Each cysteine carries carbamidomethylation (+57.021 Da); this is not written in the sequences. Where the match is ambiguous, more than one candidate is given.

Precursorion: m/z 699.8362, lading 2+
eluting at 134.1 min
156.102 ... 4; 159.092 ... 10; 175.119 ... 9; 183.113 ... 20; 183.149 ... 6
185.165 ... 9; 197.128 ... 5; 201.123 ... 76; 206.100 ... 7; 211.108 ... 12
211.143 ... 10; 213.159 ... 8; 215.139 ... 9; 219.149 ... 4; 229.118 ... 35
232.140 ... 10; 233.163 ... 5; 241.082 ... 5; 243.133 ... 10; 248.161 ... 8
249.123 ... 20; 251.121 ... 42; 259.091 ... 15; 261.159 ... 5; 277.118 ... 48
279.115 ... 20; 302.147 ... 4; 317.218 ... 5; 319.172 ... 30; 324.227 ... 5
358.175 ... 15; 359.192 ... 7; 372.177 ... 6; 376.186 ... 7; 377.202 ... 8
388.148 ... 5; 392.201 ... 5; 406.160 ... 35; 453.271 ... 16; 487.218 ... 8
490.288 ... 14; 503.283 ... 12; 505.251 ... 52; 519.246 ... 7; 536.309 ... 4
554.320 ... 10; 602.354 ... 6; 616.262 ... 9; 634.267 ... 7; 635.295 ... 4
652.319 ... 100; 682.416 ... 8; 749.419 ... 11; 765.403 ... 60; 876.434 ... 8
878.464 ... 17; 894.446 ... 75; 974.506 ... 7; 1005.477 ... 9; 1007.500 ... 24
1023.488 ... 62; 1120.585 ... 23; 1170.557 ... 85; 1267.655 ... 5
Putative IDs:
* EVFEEIFWSGR, 0.99
Mods: none
Error: -2.7 ppm
Matched intensity: 72%
Backbone bonds with an ion: 9 of 10
Protein match: Radical SAM core domain-containing protein (aq_1958, O67770)
Protein's organism: Aquifex aeolicus
Observed mass: 1397.658 Da
Peak identities: 175.12 (y1) | 232.14 (y2) | 319.17 (y3) | 505.25 (y4) | 652.32 (y5) | 765.40 (y6) | 894.45 (y7) | 1023.49 (y8) | 1170.56 (y9) | 229.12 (b2) | 376.19 (b3) | 634.27 (b5) | 302.15 (y3-NH3) | 635.30 (y5-NH3) | 876.43 (y7-H2O) | 1005.48 (y8-H2O) | 211.11 (b2-H2O) | 358.18 (b3-H2O) | 487.22 (b4-H2O) | 616.26 (b5-H2O) | 201.12 (a2) | 215.14 (internal EI-CO) | 233.16 (internal IF-CO) | 241.08 (internal EE-H2O) | 243.13 (internal EI) | 249.12 (internal FE-CO) | 259.09 (internal EE) | 261.16 (internal IF) | 277.12 (internal FE) | 372.18 (internal EEI) | 388.15 (internal FEE-H2O) | 406.16 (internal FEE) | 519.25 (internal FEEI) | 159.09 (immonium W)

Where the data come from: Sample origin: Aquifex aeolicus. Sample conditions: strain: VF5; material: cells; medium: SME mineral medium with thiosulfate under H2/CO2; time: late exponential phase; extract: total protein extract (5% SDS), S-Trap digestion. Protease: trypsin. Instrument = Q Exactive; fragmentation = HCD.